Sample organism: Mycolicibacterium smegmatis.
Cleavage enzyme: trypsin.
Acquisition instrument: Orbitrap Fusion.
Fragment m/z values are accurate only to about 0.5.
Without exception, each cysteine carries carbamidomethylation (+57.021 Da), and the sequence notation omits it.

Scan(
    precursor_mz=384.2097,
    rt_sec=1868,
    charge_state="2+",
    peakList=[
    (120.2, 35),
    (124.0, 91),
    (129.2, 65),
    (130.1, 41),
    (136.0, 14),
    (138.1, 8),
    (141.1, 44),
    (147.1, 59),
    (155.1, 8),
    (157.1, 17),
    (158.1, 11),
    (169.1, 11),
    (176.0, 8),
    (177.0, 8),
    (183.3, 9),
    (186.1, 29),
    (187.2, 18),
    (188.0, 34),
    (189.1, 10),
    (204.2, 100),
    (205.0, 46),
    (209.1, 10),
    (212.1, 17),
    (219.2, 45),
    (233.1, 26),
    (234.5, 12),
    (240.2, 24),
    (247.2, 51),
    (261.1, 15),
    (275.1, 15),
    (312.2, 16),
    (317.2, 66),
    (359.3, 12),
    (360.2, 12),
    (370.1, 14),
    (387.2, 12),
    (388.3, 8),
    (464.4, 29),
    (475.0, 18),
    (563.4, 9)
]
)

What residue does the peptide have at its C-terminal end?
Residue: lysine (K).

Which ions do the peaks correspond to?
120.2 [Imm-F] | 129.2 [y1-H2O] | 147.1 [y1] | 186.1 [y2-H2O] | 204.2 [y2] | 317.2 [y3] | 464.4 [y4] | 563.4 [y5]

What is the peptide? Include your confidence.
  GM[Oxidation]VFLGK 99%